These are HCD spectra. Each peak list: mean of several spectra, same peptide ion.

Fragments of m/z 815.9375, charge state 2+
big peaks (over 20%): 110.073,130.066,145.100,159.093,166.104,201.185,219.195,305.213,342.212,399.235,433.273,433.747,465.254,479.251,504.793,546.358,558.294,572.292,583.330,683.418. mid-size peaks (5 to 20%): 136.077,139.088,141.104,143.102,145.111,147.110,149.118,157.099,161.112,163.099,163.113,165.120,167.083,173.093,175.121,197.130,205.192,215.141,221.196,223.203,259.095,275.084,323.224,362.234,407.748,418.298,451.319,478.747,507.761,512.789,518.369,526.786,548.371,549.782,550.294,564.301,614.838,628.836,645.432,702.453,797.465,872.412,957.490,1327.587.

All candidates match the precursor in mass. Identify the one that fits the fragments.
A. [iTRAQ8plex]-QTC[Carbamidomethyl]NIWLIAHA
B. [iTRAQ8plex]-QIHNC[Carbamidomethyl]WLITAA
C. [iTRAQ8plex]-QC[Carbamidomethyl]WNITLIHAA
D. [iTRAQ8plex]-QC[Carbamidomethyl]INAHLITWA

The answer is B, [iTRAQ8plex]-QIHNC[Carbamidomethyl]WLITAA.

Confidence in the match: 99%
Interpreted peaks:
| m/z | ion |
|---|---|
| 479.251 | b5++ |
| 433.273 | b1+ |
| 572.292 | b6++ |
| 546.358 | b2+ |
| 110.073 | immonium H |
| 159.093 | immonium W |
| 305.213 | intact tag |
| 683.418 | b3+ |
| 628.836 | b7++ |
| 797.465 | b4+ |
| 518.369 | a2+ |
| 957.490 | b5+ |